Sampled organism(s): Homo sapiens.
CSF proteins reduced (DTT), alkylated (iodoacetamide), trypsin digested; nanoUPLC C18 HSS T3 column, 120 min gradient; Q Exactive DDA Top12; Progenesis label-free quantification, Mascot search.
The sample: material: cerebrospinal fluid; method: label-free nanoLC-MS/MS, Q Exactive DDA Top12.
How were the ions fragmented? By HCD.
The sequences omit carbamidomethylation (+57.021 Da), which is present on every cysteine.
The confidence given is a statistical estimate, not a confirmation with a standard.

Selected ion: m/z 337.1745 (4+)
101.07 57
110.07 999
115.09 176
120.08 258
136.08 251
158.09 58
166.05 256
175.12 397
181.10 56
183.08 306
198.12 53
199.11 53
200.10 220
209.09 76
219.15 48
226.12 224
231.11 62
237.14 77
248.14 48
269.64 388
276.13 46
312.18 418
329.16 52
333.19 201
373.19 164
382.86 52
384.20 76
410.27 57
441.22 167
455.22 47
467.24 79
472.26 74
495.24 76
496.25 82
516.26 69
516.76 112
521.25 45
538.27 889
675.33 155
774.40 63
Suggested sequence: AQPQFVHPEHR - confident, 99%
Chemical formula: C60H88N20O16
Calculated mass: 1344.6687 Da
Mass error: +0.1 ppm
Bonds covered: 7 of 10
Protein: Calsyntenin-1 (CLSTN1, O94985)
Precursor neutral mass: 1344.669 Da
Order not fixed by the main ion series: A1-Q2, P3-F5
Ions assigned:
101.07 57 imm(Q)
110.07 999 imm(H)
115.09 176 unassigned
120.08 258 imm(F)
136.08 251 unassigned
158.09 58 y1-NH3+
166.05 256 unassigned
175.12 397 y1+
181.10 56 unassigned
183.08 306 b2-NH3+
198.12 53 int(QP-CO)
199.11 53 unassigned
200.10 220 b2+
209.09 76 unassigned
219.15 48 unassigned
226.12 224 int(QP)
231.11 62 unassigned
237.14 77 int(VH)
248.14 48 int(QF-CO)
269.64 388 y4++
276.13 46 int(QF)
312.18 418 y2+
329.16 52 y5-H2O++
333.19 201 unassigned
373.19 164 int(PQF)
382.86 52 y9+++
384.20 76 int(FVH)
410.27 57 unassigned
441.22 167 y3+
455.22 47 unassigned
467.24 79 unassigned
472.26 74 int(PQFV)
495.24 76 unassigned
496.25 82 unassigned
516.26 69 y8-H2O++
516.76 112 y8-NH3++
521.25 45 y4-NH3+
538.27 889 y4+
675.33 155 y5+
774.40 63 y6+